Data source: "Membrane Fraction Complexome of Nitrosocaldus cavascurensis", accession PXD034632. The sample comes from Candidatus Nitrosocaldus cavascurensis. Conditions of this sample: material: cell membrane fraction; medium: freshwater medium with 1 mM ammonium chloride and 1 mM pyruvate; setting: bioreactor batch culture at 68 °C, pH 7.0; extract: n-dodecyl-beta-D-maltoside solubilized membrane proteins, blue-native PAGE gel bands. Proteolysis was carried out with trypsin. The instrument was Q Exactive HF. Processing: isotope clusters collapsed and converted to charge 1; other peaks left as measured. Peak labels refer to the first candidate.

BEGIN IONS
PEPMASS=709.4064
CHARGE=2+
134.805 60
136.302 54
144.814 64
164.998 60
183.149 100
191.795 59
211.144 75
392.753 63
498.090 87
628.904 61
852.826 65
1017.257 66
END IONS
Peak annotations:
183.149  a2
211.144  b2
Interpretation: IPVKVEETSFIR
Confidence in the match: 60%
Alternative assignments: other - 40%
Precursor neutral mass: 1416.798 Da